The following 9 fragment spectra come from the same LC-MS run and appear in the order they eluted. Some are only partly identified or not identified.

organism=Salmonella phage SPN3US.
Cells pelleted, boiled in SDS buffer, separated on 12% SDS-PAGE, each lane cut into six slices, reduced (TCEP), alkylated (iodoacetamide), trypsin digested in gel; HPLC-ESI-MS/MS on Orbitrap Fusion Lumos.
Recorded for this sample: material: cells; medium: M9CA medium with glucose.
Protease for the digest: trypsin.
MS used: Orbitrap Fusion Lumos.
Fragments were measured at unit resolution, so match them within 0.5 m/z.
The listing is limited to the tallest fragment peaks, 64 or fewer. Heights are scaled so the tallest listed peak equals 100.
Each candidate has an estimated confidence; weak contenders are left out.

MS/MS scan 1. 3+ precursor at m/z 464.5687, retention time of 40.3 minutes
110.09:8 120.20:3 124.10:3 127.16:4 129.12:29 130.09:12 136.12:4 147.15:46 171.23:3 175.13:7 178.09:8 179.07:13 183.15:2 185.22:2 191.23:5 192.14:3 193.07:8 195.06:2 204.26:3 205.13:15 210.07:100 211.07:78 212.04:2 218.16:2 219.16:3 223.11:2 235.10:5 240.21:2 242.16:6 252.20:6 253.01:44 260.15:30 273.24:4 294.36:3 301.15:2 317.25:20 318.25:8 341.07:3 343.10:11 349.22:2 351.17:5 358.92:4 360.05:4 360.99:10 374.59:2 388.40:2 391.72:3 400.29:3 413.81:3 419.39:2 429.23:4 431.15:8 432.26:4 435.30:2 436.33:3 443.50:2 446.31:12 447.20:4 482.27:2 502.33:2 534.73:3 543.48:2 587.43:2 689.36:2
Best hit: M(+15.99)APIHHHYELK
How sure: very high, 99%
Other possibilities: nothing close
Chemical formula: C63H94N18O16S; Mass error: +1.9 ppm; Bonds covered: 5 of 10; Precursor neutral mass: 1390.684 Da
Peak labels: y1 at 147.15 | y2 at 260.15 | y5 at 689.36 | b2 at 219.16 | b4 at 429.23 | y1-18 at 129.12 | b6-18^2 at 343.10 | immonium H at 110.09 | immonium Y at 136.12

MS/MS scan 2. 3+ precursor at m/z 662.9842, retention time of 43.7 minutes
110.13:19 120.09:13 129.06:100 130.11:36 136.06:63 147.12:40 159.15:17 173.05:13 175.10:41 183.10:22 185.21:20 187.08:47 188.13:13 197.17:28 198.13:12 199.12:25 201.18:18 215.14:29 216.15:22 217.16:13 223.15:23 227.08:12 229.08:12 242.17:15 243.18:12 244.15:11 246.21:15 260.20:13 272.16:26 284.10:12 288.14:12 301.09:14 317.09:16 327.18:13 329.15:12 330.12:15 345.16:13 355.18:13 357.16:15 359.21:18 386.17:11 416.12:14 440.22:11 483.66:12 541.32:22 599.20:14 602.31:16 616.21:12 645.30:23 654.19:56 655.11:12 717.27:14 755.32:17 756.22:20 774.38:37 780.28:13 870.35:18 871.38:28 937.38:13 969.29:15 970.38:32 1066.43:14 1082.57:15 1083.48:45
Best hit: GKDISNGYGASYGDQDIVK
How sure: high, 90%
Other possibilities: nothing close
Chemical formula: C85H131N23O32; Mass error: -1.1 ppm; Bonds covered: 8 of 18; Precursor neutral mass: 1985.931 Da
Peak labels: y1 at 147.12 | y2 at 246.21 | y3 at 359.21 | y5 at 602.31 | y6 at 717.27 | y7 at 774.38 | y8 at 937.38 | b3 at 301.09 | b17^2 at 871.38 | y1-18 at 129.06 | b3-17 at 284.10 | b7-18 at 654.19 | immonium Y at 136.06 | b7-18+i at 655.11

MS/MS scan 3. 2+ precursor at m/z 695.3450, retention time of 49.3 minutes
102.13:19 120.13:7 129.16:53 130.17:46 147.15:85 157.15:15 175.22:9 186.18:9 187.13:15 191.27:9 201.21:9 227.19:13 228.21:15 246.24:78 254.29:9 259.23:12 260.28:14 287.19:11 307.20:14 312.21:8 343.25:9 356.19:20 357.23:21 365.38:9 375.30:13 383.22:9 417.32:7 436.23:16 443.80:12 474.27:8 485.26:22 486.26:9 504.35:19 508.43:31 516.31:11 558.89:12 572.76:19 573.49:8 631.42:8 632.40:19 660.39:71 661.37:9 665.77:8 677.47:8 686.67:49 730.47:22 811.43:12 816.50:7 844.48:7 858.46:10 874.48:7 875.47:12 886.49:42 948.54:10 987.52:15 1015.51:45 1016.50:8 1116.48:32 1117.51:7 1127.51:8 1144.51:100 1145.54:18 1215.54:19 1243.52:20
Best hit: RPYGWPEEEVK
How sure: very high, 99%
Other possibilities: nothing close
Chemical formula: C64H92N16O19; Mass error: +2.1 ppm; Bonds covered: 8 of 10; Precursor neutral mass: 1388.675 Da
Peak labels: y1 at 147.15 | y2 at 246.24 | y3 at 375.30 | y4 at 504.35 | y6 at 730.47 | b2 at 254.29 | b3 at 417.32 | b4 at 474.27 | b5 at 660.39 | b7 at 886.49 | b7^2 at 443.80 | b8 at 1015.51 | b8^2 at 508.43 | b9 at 1144.51 | b9^2 at 572.76 | b10 at 1243.52 | y2-18 at 228.21 | y3-18 at 357.23 | b9-17 at 1127.51 | a5 at 632.40 | a7 at 858.46 | a8 at 987.52 | a1 or y1-18 at 129.16 | p-18^2 at 686.67 | b5+i at 661.37 | b8+i at 1016.50 | b9+i at 1145.54

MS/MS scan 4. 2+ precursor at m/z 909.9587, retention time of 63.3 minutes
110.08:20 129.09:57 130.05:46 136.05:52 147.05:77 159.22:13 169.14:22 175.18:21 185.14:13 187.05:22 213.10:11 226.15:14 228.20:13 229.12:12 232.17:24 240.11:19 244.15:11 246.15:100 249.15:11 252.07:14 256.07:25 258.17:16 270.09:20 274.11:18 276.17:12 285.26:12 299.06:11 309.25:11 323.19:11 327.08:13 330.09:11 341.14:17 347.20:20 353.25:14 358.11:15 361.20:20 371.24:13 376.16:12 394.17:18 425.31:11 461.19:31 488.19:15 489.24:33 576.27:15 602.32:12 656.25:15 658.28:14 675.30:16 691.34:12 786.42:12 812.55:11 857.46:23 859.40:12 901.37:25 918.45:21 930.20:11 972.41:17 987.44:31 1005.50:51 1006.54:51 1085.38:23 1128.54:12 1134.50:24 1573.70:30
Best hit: (-17.03)-QTYILC(+57.02)RPLSNEDVK
How sure: very high, 99%
Other possibilities: nothing close
Chemical formula: C79H127N21O26S; Mass error: +2.6 ppm; Bonds covered: 9 of 14; Precursor neutral mass: 1817.903 Da
Peak labels: y1 at 147.05 | y2 at 246.15 | y3 at 361.20 | y6 at 691.34 | b2 at 213.10 | b3 at 376.16 | b4 at 489.24 | b5 at 602.32 | b7 at 918.45 | b9 at 1128.54 | b13 at 1573.70 | y1-18 at 129.09 | y2-18 at 228.20 | y7-18 at 786.42 | b3-18 at 358.11 | a2 at 185.14 | a4 at 461.19 | a8 at 987.44 | immonium Y at 136.05

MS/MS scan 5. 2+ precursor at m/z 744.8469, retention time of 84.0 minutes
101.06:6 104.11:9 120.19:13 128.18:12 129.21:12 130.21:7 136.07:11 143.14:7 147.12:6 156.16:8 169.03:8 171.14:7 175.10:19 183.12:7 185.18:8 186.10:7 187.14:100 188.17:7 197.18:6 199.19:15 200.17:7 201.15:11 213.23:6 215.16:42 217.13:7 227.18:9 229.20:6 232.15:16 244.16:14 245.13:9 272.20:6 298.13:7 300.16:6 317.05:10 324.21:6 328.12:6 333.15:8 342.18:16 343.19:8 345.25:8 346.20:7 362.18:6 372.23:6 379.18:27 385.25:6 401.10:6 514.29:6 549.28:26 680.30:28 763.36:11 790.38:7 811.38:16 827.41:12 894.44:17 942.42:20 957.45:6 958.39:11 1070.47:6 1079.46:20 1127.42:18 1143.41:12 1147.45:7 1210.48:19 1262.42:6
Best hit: TLMGQM(+15.99)MMGIFGR
How sure: low, 45%
Other possibilities: TLM(+15.99)GQMMMGIFGR (very low, 25%); TLMGQMM(+15.99)MGIFGR (very low, 25%)
Precursor neutral mass: 1487.679 Da
Peak labels for the first candidate: y1 at 175.10 | y2 at 232.15 | y3 at 379.18 | y5 at 549.28 | y6 at 680.30 | y7 at 811.38 | y8 at 958.39 | y10 at 1143.41 | b2 at 215.16 | y3-17 at 362.18 | b2-18 at 197.18 | b3-18 at 328.12 | b4-18 at 385.25 | b5-17 at 514.29 | a2 at 187.14 | immonium M at 104.11 | immonium F at 120.19

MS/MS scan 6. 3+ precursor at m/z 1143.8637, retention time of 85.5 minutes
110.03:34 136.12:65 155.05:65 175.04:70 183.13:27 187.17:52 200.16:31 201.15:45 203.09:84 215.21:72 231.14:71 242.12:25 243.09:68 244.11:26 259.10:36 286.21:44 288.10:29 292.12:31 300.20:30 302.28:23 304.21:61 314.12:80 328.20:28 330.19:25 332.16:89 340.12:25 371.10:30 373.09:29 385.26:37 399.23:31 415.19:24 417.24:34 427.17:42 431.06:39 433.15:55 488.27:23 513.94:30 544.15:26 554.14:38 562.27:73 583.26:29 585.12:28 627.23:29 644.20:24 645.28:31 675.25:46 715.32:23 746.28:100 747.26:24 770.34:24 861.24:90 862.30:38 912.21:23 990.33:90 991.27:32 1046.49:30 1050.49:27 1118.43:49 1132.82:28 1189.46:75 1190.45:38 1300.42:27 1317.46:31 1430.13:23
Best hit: VMTLAESMTEHPELTAEEIQAQEDAIEEER
How sure: high, 90%
Other possibilities: nothing close
Chemical formula: C142H229N37O57S2; Mass error: +2.7 ppm; Bonds covered: 13 of 29; Precursor neutral mass: 3428.569 Da
Peak labels: y1 at 175.04 | y3 at 433.15 | y4 at 562.27 | y5 at 675.25 | y6 at 746.28 | y7 at 861.24 | y8 at 990.33 | y9 at 1118.43 | y10 at 1189.46 | y11 at 1317.46 | b2 at 231.14 | b3 at 332.16 | b6 at 645.28 | y3-18 at 415.19 | y4-18 at 544.15 | y11-17 at 1300.42 | b3-18 at 314.12 | b4-18 at 427.17 | b6-18 at 627.23 | a2 at 203.09 | a5 at 488.27 | y2 or a3 at 304.21 | immonium H at 110.03 | y6+i at 747.26 | y7+i at 862.30 | y8+i at 991.27 | y10+i at 1190.45

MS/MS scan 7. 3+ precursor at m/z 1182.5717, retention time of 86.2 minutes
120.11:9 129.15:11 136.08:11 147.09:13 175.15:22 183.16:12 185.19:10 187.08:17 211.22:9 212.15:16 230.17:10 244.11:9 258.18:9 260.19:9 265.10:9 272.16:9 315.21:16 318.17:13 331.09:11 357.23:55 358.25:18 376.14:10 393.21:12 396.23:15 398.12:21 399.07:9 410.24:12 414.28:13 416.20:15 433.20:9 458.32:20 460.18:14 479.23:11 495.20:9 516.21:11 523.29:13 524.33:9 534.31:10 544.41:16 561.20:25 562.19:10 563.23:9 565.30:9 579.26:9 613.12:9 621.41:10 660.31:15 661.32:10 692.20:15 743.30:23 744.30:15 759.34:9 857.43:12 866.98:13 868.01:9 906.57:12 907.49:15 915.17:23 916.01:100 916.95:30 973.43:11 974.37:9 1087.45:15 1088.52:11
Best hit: GEQTYMVSENESTFIPPNTIHALENPGMTPLK
How sure: high, 90%
Other possibilities: nothing close
Chemical formula: C155H241N39O52S2; Mass error: +2.2 ppm; Bonds covered: 11 of 31; Precursor neutral mass: 3544.693 Da
Peak labels: y1 at 147.09 | y2 at 260.19 | y3 at 357.23 | y4 at 458.32 | y7 at 743.30 | y8 at 857.43 | y16^2 at 866.98 | b2 at 187.08 | b3 at 315.21 | b4 at 416.20 | b5 at 579.26 | y1-18 at 129.15 | b5-18 at 561.20 | immonium F at 120.11 | immonium Y at 136.08 | y3+i at 358.25

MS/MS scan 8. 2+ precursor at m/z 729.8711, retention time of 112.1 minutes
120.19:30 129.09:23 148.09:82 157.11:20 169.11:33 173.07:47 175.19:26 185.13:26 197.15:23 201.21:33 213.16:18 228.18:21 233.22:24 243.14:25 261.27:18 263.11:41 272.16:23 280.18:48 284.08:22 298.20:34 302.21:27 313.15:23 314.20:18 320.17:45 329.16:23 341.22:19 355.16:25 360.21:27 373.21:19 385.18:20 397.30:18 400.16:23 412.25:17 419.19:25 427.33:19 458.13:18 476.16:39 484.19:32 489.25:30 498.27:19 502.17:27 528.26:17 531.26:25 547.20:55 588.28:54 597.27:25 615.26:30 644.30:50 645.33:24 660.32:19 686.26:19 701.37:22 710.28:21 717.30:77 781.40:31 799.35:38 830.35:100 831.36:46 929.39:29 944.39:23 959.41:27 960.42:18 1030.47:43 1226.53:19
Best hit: EATAELLAIAGVGDE
How sure: very high, 99%
Other possibilities: nothing close
Chemical formula: C62H103N15O25; Mass error: +1.8 ppm; Bonds covered: 12 of 14; Precursor neutral mass: 1457.728 Da
Peak labels: y1 at 148.09 | y2 at 263.11 | y3 at 320.17 | y4 at 419.19 | y5 at 476.16 | y6 at 547.20 | y7 at 660.32 | b2 at 201.21 | b3 at 302.21 | b4 at 373.21 | b5 at 502.17 | b6 at 615.26 | b8 at 799.35 | y5-18 at 458.13 | b3-18 at 284.08 | b4-18 at 355.16 | b5-18 at 484.19 | b6-18 at 597.27 | b7-18 at 710.28 | b8-18 at 781.40 | a2 at 173.07

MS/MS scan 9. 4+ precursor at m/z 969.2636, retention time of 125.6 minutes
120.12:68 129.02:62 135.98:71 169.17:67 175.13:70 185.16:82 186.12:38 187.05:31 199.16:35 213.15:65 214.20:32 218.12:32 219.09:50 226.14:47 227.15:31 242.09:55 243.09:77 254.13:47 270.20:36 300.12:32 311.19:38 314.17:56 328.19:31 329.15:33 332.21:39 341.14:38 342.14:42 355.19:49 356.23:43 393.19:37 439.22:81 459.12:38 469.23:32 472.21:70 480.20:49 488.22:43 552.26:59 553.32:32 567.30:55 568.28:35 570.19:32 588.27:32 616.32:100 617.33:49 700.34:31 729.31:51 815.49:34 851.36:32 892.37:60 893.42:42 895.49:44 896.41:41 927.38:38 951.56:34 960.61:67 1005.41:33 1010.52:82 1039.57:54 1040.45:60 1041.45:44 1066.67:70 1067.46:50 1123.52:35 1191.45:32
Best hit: LVTYQTDANGQPVNQILVEAATDIGKELYLGAVVDR
How sure: high, 90%
Other possibilities: nothing close
Chemical formula: C171H277N45O57; Mass error: +2.4 ppm; Bonds covered: 11 of 35; Precursor neutral mass: 3873.025 Da
Peak labels: y1 at 175.13 | y4 at 488.22 | y6 at 616.32 | y7 at 729.31 | y9 at 1005.41 | y18^2 at 960.61 | y19^2 at 1010.52 | y20^2 at 1066.67 | b2 at 213.15 | b3 at 314.17 | b11 at 1191.45 | a2 at 185.16 | b8 or y8 at 892.37 | immonium Y at 135.98 | y6+i at 617.33